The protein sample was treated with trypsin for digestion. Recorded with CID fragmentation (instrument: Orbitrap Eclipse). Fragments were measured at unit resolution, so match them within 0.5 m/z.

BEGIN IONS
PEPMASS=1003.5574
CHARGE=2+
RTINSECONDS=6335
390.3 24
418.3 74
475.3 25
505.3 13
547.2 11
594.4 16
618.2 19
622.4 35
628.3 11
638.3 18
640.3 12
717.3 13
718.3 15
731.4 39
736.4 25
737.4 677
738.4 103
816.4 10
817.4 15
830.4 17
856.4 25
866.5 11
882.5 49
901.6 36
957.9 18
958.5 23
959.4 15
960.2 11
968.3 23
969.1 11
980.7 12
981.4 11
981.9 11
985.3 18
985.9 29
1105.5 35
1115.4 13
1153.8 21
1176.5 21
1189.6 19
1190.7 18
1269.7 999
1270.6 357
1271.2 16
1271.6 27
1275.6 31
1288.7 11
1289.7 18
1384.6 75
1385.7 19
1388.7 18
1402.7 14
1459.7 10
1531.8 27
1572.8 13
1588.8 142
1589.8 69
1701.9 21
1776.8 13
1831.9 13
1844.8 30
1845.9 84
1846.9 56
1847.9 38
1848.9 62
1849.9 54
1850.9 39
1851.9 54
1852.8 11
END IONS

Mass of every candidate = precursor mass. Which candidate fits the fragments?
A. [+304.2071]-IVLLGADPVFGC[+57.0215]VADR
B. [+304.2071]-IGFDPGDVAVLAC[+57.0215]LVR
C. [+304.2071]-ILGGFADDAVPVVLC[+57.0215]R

[+304.2071]-IGFDPGDVAVLAC[+57.0215]LVR, labeled B. Number of matched b and y ions: 3 for A, 20 for B and 6 for C.

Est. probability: 99%
Annotation: {"a1": 390.3, "b1": 418.3, "b2": 475.3, "b3": 622.4, "y6": 731.4, "b4": 737.4, "b4 isotope": 738.4, "y7": 830.4, "y8": 901.6, "b8": 1105.5, "b9": 1176.5, "y12": 1269.7, "y12 isotope": 1270.6, "b10": 1275.6, "y13": 1384.6, "y13 isotope": 1385.7, "y14": 1531.8, "y15": 1588.8, "y15 isotope": 1589.8}